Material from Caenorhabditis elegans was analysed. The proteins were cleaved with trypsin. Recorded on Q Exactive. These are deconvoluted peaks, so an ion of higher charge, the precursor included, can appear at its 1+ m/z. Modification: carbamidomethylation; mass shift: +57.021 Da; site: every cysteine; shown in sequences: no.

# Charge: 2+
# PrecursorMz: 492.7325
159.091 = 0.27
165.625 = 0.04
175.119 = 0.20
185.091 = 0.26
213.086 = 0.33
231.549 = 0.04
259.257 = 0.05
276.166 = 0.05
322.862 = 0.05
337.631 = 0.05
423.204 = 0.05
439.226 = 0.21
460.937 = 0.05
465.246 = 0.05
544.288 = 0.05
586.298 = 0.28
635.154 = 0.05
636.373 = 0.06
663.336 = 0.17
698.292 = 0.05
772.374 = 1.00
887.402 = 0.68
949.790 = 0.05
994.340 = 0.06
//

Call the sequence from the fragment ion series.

Precursor (2+) at m/z 492.7325: neutral mass 983.450 Da.

y series, C-terminal residue first, counted from water plus a proton (19.018):
y1 175.119: +156.101 = R
y2 276.166: +101.047 = T
y3 439.226: +163.060 = Y
y4 586.298: +147.072 = F
y5 772.374: +186.076 = W
y6 887.402: +115.028 = D
Step from the last y ion to MH+: 97.06 = P

The matching peptide is PDWFYTR; 983.450 Da is its calculated mass.

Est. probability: 99%
What each peak is: 159.091 immonium W, 175.119 y1, 185.091 a2, 213.086 b2, 276.166 y2, 439.226 y3, 586.298 y4, 772.374 y5, 887.402 y6